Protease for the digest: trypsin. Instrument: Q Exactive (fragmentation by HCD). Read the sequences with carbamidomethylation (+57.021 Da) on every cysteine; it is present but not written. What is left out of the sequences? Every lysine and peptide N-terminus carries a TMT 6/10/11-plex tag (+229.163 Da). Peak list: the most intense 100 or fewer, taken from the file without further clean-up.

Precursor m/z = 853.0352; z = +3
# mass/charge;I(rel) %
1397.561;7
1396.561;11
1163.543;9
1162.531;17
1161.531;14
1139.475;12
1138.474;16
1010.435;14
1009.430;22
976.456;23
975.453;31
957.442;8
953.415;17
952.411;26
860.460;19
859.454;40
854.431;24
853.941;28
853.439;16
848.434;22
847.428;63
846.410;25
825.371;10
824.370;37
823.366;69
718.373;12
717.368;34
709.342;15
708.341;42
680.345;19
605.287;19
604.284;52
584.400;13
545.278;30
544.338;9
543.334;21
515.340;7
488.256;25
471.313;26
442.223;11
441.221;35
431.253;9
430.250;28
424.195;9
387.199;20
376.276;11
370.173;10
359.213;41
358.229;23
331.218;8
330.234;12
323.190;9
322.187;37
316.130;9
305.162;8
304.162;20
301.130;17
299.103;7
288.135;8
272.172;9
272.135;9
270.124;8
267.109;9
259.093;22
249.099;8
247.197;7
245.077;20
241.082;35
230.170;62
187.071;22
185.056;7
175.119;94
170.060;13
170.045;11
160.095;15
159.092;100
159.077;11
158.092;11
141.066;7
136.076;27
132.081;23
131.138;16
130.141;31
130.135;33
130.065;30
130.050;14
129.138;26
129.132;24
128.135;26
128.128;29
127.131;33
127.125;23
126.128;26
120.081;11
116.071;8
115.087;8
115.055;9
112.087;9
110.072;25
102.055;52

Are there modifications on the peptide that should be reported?
No, nothing to report.

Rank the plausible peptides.
EEGYDEGEEEWEEIYHER
Conf.: 0.99

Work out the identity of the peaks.
175.119,y1
304.162,y2
441.221,y3
604.284,y4
717.368,y5
846.410,y6
975.453,y7
1161.531,y8
359.213,b1
488.256,b2
545.278,b3
708.341,b4
823.366,b5
952.411,b6
1009.430,b7
1138.474,b8
1396.561,b10
158.092,y1-17
424.195,y3-17
957.442,y7-18
331.218,a1
680.345,a4
159.077,int. EG-28
187.071,int. EG
241.082,int. EE-18
245.077,int. DE
249.099,int. HE-18
259.093,int. EE
267.109,int. HE
288.135,int. EW-28
301.130,int. YH
316.130,int. EW
102.055,imm(E)
110.072,imm(H)
112.087,imm(R-17)
136.076,imm(Y)
159.092,imm(W)
230.170,whole tag
126.128,reporter
127.125,reporter
127.131,reporter
128.128,reporter
128.135,reporter
129.132,reporter
129.138,reporter
130.135,reporter
130.141,reporter
131.138,reporter
160.095,imm(W) M+1
305.162,y2 M+1
442.223,y3 M+1
605.287,y4 M+1
709.342,b4 M+1
718.373,y5 M+1
824.370,b5 M+1
825.371,b5 M+2
953.415,b6 M+1
976.456,y7 M+1
1010.435,b7 M+1
1139.475,b8 M+1
1162.531,y8 M+1
1163.543,y8 M+2
1397.561,b10 M+1

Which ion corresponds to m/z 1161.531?
The ion at m/z 1161.531 is y8, corresponding to the last 8 residues (WEEIYHER), charge 1+.

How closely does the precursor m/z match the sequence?
Computed m/z 853.0329, giving +2.7 ppm error.